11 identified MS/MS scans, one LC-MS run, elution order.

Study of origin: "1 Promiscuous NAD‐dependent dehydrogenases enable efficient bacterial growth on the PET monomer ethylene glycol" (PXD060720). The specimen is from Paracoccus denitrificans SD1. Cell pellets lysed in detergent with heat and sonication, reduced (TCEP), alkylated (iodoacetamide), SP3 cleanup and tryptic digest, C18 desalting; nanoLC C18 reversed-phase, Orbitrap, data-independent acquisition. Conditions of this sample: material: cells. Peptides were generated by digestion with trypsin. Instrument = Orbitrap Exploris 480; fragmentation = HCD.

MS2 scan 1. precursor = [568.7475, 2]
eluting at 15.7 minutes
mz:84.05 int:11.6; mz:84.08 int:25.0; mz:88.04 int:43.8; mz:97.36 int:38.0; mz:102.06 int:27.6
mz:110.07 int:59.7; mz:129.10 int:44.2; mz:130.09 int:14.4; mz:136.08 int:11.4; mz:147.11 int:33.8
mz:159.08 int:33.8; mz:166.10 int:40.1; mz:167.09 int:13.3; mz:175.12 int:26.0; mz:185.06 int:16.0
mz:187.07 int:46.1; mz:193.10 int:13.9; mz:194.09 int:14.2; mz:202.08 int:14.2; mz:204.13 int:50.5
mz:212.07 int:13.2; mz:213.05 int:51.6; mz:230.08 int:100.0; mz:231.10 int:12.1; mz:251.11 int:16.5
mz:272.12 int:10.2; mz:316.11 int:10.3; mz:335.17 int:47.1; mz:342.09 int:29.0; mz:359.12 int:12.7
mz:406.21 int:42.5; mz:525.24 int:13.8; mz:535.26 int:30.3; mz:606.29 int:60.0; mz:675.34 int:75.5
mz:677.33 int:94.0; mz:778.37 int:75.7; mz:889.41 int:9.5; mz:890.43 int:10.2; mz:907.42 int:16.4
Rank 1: DNETAAEAMGK
Probability correct: 99%
Ions assigned: Imm-E-H2O at 84.05, Imm-K-NH3 at 84.08, a1 at 88.04, Imm-E at 102.06, y1-H2O at 129.10, y1-NH3 at 130.09, y1 at 147.11, a2 at 202.08, y2 at 204.13, b2-H2O at 212.07, b2-NH3 at 213.05, b2 at 230.08, internal ET at 231.10, internal AAE at 272.12, y3 at 335.17, b3-NH3 at 342.09, b3 at 359.12, y4 at 406.21, y5 at 535.26, y6 at 606.29, y7 at 677.33, y8 at 778.37, y9-H2O at 889.41, y9 at 907.42

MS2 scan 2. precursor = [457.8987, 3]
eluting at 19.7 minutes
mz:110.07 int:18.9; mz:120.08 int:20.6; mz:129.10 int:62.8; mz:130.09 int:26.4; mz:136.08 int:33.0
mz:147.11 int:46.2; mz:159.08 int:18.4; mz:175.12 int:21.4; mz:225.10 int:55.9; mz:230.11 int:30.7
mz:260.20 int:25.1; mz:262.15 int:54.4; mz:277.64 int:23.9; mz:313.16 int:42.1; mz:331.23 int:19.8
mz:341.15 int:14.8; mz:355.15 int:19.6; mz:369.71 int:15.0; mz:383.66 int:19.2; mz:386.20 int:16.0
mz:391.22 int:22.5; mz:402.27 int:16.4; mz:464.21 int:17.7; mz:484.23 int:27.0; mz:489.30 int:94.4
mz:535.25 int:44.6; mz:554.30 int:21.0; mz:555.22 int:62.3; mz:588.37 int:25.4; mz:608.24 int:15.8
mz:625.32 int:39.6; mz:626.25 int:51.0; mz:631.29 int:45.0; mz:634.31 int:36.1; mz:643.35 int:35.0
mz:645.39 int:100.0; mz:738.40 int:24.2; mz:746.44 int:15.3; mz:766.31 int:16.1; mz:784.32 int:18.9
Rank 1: SHGSADATGVSAAIK
Probability correct: 99%
Ions assigned: Imm-H at 110.07, y1-H2O at 129.10, y1-NH3 at 130.09, y1 at 147.11, internal SA at 159.08, b2 at 225.10, internal ATG at 230.11, y2 at 260.20, y3 at 331.23, b8-H2O^2+ at 355.15, b9-H2O^2+ at 383.66, y4 at 402.27, y5 at 489.30, b6 at 555.22, y6 at 588.37, b7-H2O at 608.24, y14-NH3^2+ at 634.31, y7 at 645.39, y8 at 746.44, b9-H2O at 766.31, b9 at 784.32
Probable co-eluting peptide: RPHYAIVASDSR, charge 3, m/z 457.91; its peaks: y1 at 175.12, y2 at 262.15, b3 at 391.22, y4 at 464.21, y5 at 535.25, b5 at 625.32, b6 at 738.40

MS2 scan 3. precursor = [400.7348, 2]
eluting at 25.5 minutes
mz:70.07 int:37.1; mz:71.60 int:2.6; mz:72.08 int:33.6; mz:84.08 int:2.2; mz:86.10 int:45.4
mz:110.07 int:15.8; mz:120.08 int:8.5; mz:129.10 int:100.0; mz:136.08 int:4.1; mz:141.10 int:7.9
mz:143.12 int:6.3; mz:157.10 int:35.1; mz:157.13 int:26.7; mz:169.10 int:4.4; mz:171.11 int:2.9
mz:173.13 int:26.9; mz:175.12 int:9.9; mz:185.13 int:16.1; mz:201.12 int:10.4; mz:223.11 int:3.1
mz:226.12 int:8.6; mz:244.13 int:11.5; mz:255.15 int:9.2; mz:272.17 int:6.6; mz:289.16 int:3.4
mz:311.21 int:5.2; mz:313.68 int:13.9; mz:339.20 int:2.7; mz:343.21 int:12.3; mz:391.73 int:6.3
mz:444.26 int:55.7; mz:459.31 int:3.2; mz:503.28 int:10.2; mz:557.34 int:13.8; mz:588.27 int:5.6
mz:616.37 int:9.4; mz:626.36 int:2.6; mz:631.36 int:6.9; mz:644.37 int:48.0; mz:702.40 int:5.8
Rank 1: GVSLTAPR
Probability correct: 99%
Ions assigned: Imm-P at 70.07, Imm-V at 72.08, Imm-L/I at 86.10, a2 at 129.10, internal AP-CO at 141.10, b2 at 157.10, internal AP at 169.10, internal SL-CO at 173.13, y1 at 175.12, internal SL at 201.12, b3-H2O at 226.12, b3 at 244.13, y2-NH3 at 255.15, y2 at 272.17, y6-H2O^2+ at 313.68, b4-H2O at 339.20, y3 at 343.21, prec-H2O^2+ at 391.73, y4 at 444.26, y5 at 557.34, y6 at 644.37

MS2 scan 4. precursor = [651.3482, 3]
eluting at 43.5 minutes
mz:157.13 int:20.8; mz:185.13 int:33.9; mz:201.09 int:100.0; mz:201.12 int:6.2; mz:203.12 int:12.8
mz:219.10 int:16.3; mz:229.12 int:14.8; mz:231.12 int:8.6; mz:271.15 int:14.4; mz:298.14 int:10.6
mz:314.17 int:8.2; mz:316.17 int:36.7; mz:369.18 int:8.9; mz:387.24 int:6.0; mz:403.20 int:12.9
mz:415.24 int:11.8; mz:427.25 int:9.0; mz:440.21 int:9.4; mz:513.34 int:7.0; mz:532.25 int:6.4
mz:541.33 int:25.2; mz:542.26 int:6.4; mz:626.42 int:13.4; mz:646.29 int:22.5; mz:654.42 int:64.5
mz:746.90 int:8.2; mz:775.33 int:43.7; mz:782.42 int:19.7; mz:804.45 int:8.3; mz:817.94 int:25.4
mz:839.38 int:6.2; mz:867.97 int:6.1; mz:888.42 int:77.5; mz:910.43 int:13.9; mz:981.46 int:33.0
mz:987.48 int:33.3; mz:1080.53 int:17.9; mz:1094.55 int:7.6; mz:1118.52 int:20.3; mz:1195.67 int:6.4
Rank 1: KVAEILPSNDKPAEAAVEA
Probability correct: 90%
Ions assigned: y2-H2O at 201.09, y2 at 219.10, internal PAE at 298.14, internal AEI at 314.17, internal PAEA at 369.18, internal AEIL at 427.25, internal PAEAA at 440.21, a5 at 513.34, b5 at 541.33, internal PSNDK at 542.26, a6 at 626.42, b6 at 654.42, b14^2+ at 746.90, b15^2+ at 782.42, b16^2+ at 817.94, b11 at 1195.67
Probable co-eluting peptide: ALMVLENEGGNR, charge 2, m/z 651.82; its peaks: b2 at 185.13, b3 at 316.17, y4 at 403.20, b4 at 415.24, y5 at 532.25, y6 at 646.29, y7 at 775.33, y8 at 888.42, y9 at 987.48, y10 at 1118.52

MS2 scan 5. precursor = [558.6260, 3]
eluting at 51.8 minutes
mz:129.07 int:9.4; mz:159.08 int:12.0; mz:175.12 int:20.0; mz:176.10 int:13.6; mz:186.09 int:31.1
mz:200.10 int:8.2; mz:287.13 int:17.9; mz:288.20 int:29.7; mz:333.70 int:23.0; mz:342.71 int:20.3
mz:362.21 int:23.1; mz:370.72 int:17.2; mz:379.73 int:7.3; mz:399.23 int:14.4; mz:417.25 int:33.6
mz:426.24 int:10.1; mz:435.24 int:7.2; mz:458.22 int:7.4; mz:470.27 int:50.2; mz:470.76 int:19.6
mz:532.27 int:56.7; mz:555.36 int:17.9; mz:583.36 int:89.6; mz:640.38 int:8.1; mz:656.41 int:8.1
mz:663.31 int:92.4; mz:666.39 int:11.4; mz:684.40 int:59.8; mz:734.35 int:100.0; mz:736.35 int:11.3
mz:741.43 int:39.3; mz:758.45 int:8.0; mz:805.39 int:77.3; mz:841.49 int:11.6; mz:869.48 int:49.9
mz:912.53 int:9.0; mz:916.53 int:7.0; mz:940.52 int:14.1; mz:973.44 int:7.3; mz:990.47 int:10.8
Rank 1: RIEALTGQAAMDELR
Probability correct: 99%
Ions assigned: internal TG at 159.08, y1 at 175.12, internal GQ at 186.09, internal QA at 200.10, internal TGQ at 287.13, y2 at 288.20, b6-H2O^2+ at 333.70, b6^2+ at 342.71, b7-H2O^2+ at 362.21, b3 at 399.23, y3 at 417.25, b8-H2O^2+ at 426.24, b8^2+ at 435.24, y8-H2O^2+ at 458.22, b4 at 470.27, b9^2+ at 470.76, y4 at 532.27, a5 at 555.36, b5 at 583.36, a6 at 656.41, y5 at 663.31, b6-H2O at 666.39, b6 at 684.40, y6 at 734.35, b7 at 741.43, y7 at 805.39, a8 at 841.49, b8 at 869.48, a9 at 912.53, b9 at 940.52, y9-NH3 at 973.44, y9 at 990.47

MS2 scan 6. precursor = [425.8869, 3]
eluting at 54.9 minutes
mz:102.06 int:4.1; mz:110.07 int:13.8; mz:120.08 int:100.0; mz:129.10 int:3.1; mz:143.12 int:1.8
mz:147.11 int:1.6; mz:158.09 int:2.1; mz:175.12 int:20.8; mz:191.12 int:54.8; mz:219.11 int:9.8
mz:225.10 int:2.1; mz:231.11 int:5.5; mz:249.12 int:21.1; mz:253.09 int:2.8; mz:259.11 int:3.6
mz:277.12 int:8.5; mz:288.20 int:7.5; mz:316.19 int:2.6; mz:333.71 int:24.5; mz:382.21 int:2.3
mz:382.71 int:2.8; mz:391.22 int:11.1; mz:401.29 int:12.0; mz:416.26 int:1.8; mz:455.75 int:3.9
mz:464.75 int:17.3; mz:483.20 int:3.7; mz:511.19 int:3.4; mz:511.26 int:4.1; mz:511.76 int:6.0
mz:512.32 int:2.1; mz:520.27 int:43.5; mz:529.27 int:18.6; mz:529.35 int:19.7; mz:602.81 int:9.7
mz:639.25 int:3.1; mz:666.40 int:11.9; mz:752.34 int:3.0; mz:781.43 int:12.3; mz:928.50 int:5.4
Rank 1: AFEFDHQLIR
Probability correct: 99%
Ions assigned: Imm-E at 102.06, Imm-H at 110.07, Imm-F at 120.08, y1-NH3 at 158.09, y1 at 175.12, a2 at 191.12, b2 at 219.11, internal DH-CO at 225.10, internal FE-CO at 249.12, internal DH at 253.09, internal FE-H2O at 259.11, internal FE at 277.12, y2 at 288.20, y5^2+ at 333.71, y6-H2O^2+ at 382.21, y6-NH3^2+ at 382.71, y6^2+ at 391.22, y3 at 401.29, y7-H2O^2+ at 455.75, y7^2+ at 464.75, y4-NH3 at 512.32, y8-H2O^2+ at 520.27, y8^2+ at 529.27, y4 at 529.35, y9^2+ at 602.81, y5 at 666.40, y6 at 781.43, y7 at 928.50

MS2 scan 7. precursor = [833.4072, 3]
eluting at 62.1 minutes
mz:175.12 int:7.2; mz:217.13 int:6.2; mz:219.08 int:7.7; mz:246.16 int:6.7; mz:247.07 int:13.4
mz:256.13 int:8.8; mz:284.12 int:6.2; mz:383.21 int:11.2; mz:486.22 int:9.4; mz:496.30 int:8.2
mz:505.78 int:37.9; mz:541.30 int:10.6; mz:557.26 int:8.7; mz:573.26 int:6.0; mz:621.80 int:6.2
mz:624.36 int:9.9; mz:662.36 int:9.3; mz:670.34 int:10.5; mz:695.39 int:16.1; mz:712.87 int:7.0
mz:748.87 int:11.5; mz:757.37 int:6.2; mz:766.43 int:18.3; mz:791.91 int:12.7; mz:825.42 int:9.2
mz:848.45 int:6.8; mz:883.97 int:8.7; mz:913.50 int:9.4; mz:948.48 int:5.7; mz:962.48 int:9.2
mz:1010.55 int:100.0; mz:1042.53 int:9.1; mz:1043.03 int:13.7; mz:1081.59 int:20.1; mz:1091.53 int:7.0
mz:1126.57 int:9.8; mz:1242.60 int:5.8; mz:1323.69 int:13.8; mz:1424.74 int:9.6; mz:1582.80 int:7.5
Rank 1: MDPASTEALSATGGQAPFAAQLHAR
Probability correct: 99%
Ions assigned: y1 at 175.12, a2 at 219.08, y2 at 246.16, b2 at 247.07, internal PAS at 256.13, internal DPA at 284.12, y3 at 383.21, y4 at 496.30, y9^2+ at 505.78, y10^2+ at 541.30, internal PASTEA at 557.26, y5 at 624.36, y6 at 695.39, y14^2+ at 712.87, y7 at 766.43, y16^2+ at 791.91, y17^2+ at 848.45, y18^2+ at 883.97, y8 at 913.50, y19^2+ at 948.48, y9 at 1010.55, y21^2+ at 1042.53, y21^2+ iso1 at 1043.03, y10 at 1081.59, y23^2+ at 1126.57, y13 at 1323.69, y14 at 1424.74, y16 at 1582.80
Probable co-eluting peptide: AVYELEHYGVPFSR, charge 2, m/z 833.91; its peaks: y6 at 662.36, y7 at 825.42, y8 at 962.48, y9 at 1091.53

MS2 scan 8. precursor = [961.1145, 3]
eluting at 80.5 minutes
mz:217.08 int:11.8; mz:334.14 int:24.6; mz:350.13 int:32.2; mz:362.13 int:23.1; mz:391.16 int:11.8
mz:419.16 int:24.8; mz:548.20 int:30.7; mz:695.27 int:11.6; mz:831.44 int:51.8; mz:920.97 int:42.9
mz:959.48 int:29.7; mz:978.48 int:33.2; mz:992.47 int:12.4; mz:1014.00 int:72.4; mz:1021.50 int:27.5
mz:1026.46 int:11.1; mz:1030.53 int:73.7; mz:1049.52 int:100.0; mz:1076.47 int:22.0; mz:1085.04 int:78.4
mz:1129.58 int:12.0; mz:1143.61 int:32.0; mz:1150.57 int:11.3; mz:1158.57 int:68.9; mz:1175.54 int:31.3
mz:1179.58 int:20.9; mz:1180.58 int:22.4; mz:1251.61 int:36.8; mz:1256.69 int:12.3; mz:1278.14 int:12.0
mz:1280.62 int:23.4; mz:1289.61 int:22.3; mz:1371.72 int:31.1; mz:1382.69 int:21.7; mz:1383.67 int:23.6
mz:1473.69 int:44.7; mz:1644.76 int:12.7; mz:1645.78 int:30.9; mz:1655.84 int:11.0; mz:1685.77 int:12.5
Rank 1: ESYGEFAAADGQFHDLIAQGSGNELVR
Probability correct: 99%
Ions assigned: b2 at 217.08, internal GEF at 334.14, internal YGE at 350.13, b3-H2O at 362.13, b4-H2O at 419.16, b5-H2O at 548.20, b6-H2O at 695.27, y8 at 831.44, y17^2+ at 920.97, y9 at 959.48, y18^2+ at 978.48, y19^2+ at 1014.00, y10 at 1030.53, y20^2+ at 1049.52, y21^2+ at 1085.04, y11 at 1143.61, y22^2+ at 1158.57, y24^2+ at 1251.61, y12 at 1256.69, y13 at 1371.72, y15 at 1655.84

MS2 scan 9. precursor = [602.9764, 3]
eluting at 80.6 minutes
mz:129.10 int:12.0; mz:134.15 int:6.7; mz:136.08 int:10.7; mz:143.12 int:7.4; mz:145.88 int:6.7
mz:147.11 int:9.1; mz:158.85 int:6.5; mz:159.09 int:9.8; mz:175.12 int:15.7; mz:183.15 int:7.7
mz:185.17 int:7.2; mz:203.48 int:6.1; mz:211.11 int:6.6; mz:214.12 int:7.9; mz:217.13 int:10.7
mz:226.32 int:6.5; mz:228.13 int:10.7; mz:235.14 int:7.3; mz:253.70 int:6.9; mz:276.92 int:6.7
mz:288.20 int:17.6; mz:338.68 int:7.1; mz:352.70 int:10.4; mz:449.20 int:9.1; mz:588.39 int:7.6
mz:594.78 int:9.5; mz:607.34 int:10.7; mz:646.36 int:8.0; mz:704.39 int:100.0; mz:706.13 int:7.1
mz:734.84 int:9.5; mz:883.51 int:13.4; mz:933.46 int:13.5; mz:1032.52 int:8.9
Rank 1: VQPSTYVVNDPFWVR
Probability correct: 90%
Ions assigned: Imm-Y at 136.08, Imm-W at 159.09, y1 at 175.12, b2-NH3 at 211.11, internal VN at 214.12, b2 at 228.13, y5^2+ at 352.70, y4 at 607.34, y5 at 704.39, y7 at 933.46, y8 at 1032.52

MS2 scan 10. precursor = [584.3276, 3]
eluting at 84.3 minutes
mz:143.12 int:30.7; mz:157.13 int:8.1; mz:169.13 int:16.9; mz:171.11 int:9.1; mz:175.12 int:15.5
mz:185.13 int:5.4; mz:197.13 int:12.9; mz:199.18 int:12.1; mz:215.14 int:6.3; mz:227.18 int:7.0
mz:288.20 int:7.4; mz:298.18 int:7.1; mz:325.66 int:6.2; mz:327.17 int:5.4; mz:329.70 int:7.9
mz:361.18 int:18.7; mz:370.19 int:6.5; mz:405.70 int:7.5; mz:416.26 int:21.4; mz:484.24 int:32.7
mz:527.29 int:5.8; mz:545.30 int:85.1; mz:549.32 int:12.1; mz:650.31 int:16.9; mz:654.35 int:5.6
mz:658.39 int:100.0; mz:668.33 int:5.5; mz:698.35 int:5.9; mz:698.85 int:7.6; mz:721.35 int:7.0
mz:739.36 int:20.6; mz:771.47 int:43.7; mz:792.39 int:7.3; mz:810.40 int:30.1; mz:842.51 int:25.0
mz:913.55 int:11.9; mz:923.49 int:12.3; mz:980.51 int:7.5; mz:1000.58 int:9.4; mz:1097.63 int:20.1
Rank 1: GLPVTGEPSAALLEQLR
Probability correct: 99%
Ions assigned: a2 at 143.12, internal AL-CO at 157.13, internal PV-CO at 169.13, b2 at 171.11, y1 at 175.12, internal AL at 185.13, internal PV at 197.13, internal LL-CO at 199.18, internal LL at 227.18, y2 at 288.20, internal PVT at 298.18, internal PSAA at 327.17, y5^2+ at 329.70, y3 at 416.26, internal PVTGE at 484.24, y4-H2O at 527.29, y4 at 545.30, y10^2+ at 549.32, b7 at 654.35, y5 at 658.39, y6 at 771.47, y7 at 842.51, y8 at 913.55, b11 at 980.51, y9 at 1000.58, y10 at 1097.63

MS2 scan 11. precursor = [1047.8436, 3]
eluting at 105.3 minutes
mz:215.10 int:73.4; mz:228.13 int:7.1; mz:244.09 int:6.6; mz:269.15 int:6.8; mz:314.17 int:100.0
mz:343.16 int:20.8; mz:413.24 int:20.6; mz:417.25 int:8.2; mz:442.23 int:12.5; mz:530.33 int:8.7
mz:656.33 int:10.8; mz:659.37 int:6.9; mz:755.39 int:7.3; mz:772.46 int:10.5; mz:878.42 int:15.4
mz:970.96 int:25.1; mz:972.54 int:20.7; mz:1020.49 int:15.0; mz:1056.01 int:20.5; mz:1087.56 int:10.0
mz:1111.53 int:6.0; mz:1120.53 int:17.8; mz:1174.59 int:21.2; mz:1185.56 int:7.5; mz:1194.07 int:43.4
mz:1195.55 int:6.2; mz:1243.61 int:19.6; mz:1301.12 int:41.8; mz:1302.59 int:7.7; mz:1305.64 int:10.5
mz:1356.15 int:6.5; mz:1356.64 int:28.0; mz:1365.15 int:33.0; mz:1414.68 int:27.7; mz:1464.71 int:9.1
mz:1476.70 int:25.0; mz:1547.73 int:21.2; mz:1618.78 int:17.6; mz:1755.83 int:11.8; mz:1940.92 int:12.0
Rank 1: DVVVQDVFEAVGQHAAGNMSDAELEILER
Probability correct: 99%
Ions assigned: b2 at 215.10, internal VQ at 228.13, internal QD at 244.09, b3 at 314.17, internal VQD at 343.16, b4 at 413.24, y3 at 417.25, internal VVQD at 442.23, y4 at 530.33, b6 at 656.33, y5 at 659.37, b7 at 755.39, y6 at 772.46, y16^2+ at 878.42, y18^2+ at 970.96, y8 at 972.54, y19^2+ at 1020.49, y20^2+ at 1056.01, y9 at 1087.56, y21-H2O^2+ at 1111.53, y21^2+ at 1120.53, y10 at 1174.59, y22^2+ at 1194.07, y23^2+ at 1243.61, y24^2+ at 1301.12, y11 at 1305.64, y25-NH3^2+ at 1356.64, y25^2+ at 1365.15, y26^2+ at 1414.68, y13 at 1476.70, y14 at 1547.73, y15 at 1618.78, y16 at 1755.83, y18 at 1940.92